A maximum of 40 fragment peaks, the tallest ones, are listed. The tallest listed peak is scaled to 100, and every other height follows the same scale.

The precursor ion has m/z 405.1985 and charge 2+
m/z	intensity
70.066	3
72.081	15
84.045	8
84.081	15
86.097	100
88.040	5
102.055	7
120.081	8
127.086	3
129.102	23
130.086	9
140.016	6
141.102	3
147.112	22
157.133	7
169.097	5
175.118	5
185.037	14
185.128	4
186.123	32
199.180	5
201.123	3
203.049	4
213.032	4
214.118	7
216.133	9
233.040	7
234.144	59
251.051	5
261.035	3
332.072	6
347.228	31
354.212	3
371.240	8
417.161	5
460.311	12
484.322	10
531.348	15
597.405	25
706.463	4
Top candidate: EC[+45.9877]ALISK 0.99
Mods: methylthio (MMTS) blocking on C2
Calculated mass: 808.3823 Da
Precursor mass error: +0.2 ppm
Explained intensity: 65%
Residues the ladder does not order: E1-C2
Fragment annotation:
70.066	3	?
72.081	15	?
84.045	8	Imm-E-H2O
84.081	15	Imm-K-NH3
86.097	100	Imm-L/I
88.040	5	?
102.055	7	a1
120.081	8	?
127.086	3	?
129.102	23	y1-H2O
130.086	9	y1-NH3
140.016	6	?
141.102	3	?
147.112	22	y1
157.133	7	internal AL-CO
169.097	5	?
175.118	5	?
185.037	14	?
185.128	4	internal AL
186.123	32	?
199.180	5	?
201.123	3	internal IS
203.049	4	?
213.032	4	?
214.118	7	?
216.133	9	y2-H2O
233.040	7	?
234.144	59	y2
251.051	5	a2
261.035	3	b2-H2O
332.072	6	b3-H2O
347.228	31	y3
354.212	3	?
371.240	8	?
417.161	5	?
460.311	12	y4
484.322	10	?
531.348	15	y5
597.405	25	?
706.463	4	?

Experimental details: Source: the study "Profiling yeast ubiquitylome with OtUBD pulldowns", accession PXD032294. Taxon: Saccharomyces cerevisiae. The sample: material: whole cell lysate, affinity pulldown eluate; medium: YPD; time: mid-exponential phase. Protease: trypsin. MS/MS acquired on Q Exactive.